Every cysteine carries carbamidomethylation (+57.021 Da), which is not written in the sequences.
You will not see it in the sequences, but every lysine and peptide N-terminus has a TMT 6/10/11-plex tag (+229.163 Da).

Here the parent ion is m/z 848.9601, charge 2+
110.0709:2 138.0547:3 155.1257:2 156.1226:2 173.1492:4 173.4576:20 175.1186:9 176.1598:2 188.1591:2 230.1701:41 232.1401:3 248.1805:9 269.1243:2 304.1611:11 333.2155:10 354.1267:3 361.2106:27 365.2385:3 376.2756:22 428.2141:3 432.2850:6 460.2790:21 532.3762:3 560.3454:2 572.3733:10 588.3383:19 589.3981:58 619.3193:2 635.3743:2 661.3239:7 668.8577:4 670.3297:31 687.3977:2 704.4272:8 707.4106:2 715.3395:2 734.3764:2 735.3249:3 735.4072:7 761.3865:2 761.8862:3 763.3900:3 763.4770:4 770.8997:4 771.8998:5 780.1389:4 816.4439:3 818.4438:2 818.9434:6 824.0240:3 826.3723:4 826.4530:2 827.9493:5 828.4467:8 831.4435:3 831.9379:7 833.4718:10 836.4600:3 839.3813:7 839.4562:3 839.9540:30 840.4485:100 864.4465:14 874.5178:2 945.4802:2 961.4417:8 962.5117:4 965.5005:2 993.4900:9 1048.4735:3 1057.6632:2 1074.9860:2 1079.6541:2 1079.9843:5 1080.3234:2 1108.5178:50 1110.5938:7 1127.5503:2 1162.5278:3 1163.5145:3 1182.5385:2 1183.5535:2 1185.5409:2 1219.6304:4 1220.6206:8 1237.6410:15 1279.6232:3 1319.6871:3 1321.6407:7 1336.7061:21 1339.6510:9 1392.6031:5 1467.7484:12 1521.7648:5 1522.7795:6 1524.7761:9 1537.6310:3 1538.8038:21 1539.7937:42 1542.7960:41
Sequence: MVQFEEN[Deamidated]GRK (confidence 0.99)
Modified residues: deamidation on N7
Theoretical neutral mass: 1695.9020 Da
Measured neutral mass: 1695.906 Da
Order not fixed by the main ion series: none
Peaks accounted for: 376.2756 y1, 532.3762 y2, 589.3981 y3, 704.4272 y4, 833.4718 y5, 962.5117 y6, 1237.6410 y8, 619.3193 y8 2+, 1336.7061 y9, 668.8577 y9 2+, 361.2106 b1, 460.2790 b2, 588.3383 b3, 735.4072 b4, 864.4465 b5, 993.4900 b6, 1108.5178 b7, 1321.6407 b9, 661.3239 b9 2+, 572.3733 y3-NH3, 687.3977 y4-NH3, 816.4439 y5-NH3, 945.4802 y6-NH3, 1219.6304 y8-H2O, 1220.6206 y8-NH3, 1319.6871 y9-NH3, 333.2155 a1, 432.2850 a2, 560.3454 a3, 707.4106 a4, 965.5005 a6, 839.9540 p-H2O 2+, 840.4485 p-NH3 2+, 230.1701 intact tag

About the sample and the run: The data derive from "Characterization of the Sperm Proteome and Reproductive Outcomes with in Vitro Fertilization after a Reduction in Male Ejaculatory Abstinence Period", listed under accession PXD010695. Source organism: Homo sapiens. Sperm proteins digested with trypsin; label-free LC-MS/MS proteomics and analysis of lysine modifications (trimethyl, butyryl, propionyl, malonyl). Conditions of this sample: material: sperm from semen; clinical group: normal. The peptides result from digestion with trypsin. MS2 spectra: HCD, acquired on Orbitrap Fusion.